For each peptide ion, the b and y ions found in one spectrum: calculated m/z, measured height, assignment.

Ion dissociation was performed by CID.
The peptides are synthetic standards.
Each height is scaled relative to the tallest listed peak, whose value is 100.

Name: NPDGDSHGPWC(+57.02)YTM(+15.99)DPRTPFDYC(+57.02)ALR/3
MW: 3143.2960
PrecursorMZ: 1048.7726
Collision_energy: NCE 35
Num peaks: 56
327.130 1 b3
359.240 1 y3
362.138 1 b7(2+)
384.151 1 b4
390.649 1 b8(2+)
399.184 1 y6(2+)
439.175 1 b9(2+)
499.178 1 b5
519.271 1 y4
521.245 1 y8(2+)
532.215 1 b10(2+)
586.210 1 b6
612.230 1 b11(2+)
649.819 1 y10(2+)
682.334 16 y5
698.346 100 y11(2+)
723.269 2 b7
744.286 1 b13(2+)
780.291 1 b8
797.361 1 y6
829.377 1 y13(2+)
875.317 1 b15(2+)
877.344 1 b9
879.901 1 y14(2+)
923.843 1 b16(2+)
944.429 1 y7
961.432 1 y15(2+)
1001.894 1 b17(2+)
1041.448 1 y16(2+)
1041.482 1 y8
1052.418 1 b18(2+)
1063.423 1 b10
1142.530 2 y9
1174.478 1 b20(2+)
1183.014 5 y18(2+)
1211.524 9 y19(2+)
1223.453 2 b11
1231.992 2 b21(2+)
1280.054 1 y20(2+)
1298.631 1 y10
1313.524 1 b22(2+)
1323.570 4 y21(2+)
1381.083 1 y22(2+)
1386.517 1 b12
1393.539 1 b23(2+)
1395.684 4 y11
1409.594 3 y23(2+)
1467.107 1 y24(2+)
1485.599 1 b25(2+)
1487.564 1 b13
1510.711 1 y12
1515.634 1 y25(2+)
1634.600 1 b14
1749.627 17 b15
1758.794 1 y14
1921.857 1 y15

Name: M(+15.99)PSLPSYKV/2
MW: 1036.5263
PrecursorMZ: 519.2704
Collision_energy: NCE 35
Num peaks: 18
245.095 24 b2
246.181 19 y2
297.168 31 y5(2+)
332.127 4 b3
353.710 1 y6(2+)
397.226 1 y7(2+)
409.245 14 y3
445.212 27 b4
460.731 17 b8(2+)
496.277 20 y4
542.264 1 b5
593.329 100 y5
629.296 5 b6
706.413 17 y6
792.360 37 b7
793.445 52 y7
890.498 13 y8
920.455 6 b8

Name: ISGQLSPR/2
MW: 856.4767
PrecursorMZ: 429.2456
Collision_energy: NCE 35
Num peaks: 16
175.119 2 y1
201.123 32 b2
258.145 1 b3
272.172 22 y2
300.677 1 y5(2+)
329.188 6 y6(2+)
359.204 66 y3
372.704 8 y7(2+)
386.203 29 b4
472.288 49 y4
499.287 24 b5
586.320 5 b6
600.346 9 y5
657.368 100 y6
683.372 1 b7
744.400 44 y7

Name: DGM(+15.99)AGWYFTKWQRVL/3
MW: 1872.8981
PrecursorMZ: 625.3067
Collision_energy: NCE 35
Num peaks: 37
173.056 1 b2
194.139 1 y3(2+)
231.170 1 y2
258.169 1 y4(2+)
320.091 17 b3
351.208 1 y5(2+)
387.271 4 y3
391.128 7 b4
415.256 5 y6(2+)
448.150 3 b5
465.780 7 y7(2+)
515.330 9 y4
539.314 17 y8(2+)
587.255 17 b10(2+)
620.846 1 y9(2+)
634.229 4 b6
680.295 3 b11(2+)
701.409 16 y5
713.885 20 y10(2+)
742.396 79 y11(2+)
744.324 4 b12(2+)
777.914 100 y12(2+)
797.292 3 b7
822.375 3 b13(2+)
829.504 1 y6
851.432 12 y13(2+)
871.909 15 b14(2+)
879.943 1 y14(2+)
930.552 2 y7
944.361 1 b8
1045.408 2 b9
1077.620 1 y8
1173.503 1 b10
1240.684 1 y9
1359.583 1 b11
1426.763 1 y10
1483.784 1 y11

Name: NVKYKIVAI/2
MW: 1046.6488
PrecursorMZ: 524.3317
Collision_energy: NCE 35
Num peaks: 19
203.139 31 y2
214.119 29 b2
272.197 1 y5(2+)
302.207 6 y3
342.214 7 b3
373.732 2 b6(2+)
417.776 70 y7(2+)
423.266 22 b7(2+)
458.784 37 b8(2+)
467.310 60 y8(2+)
505.277 16 b4
543.386 13 y5
633.372 18 b5
706.450 77 y6
746.456 24 b6
834.545 100 y7
845.524 52 b7
916.561 10 b8
933.613 1 y8

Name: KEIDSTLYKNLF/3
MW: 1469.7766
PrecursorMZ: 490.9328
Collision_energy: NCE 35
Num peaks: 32
166.086 15 y1
258.145 1 b2
261.158 1 y4(2+)
279.170 2 y2
287.148 1 b5(2+)
337.671 4 b6(2+)
342.689 21 y5(2+)
371.229 4 b3
393.213 1 y3
394.213 21 b7(2+)
399.231 15 y6(2+)
449.755 1 y7(2+)
475.745 10 b8(2+)
486.256 1 b4
493.271 1 y8(2+)
521.308 12 y4
539.793 3 b9(2+)
550.785 1 y9(2+)
573.288 2 b5
596.814 7 b10(2+)
607.327 1 y10(2+)
653.356 100 b11(2+)
671.848 1 y11(2+)
674.336 26 b6
684.372 59 y5
787.420 11 b7
797.456 6 y6
898.503 1 y7
950.483 2 b8
985.535 1 y8
1078.578 1 b9
1100.562 1 y9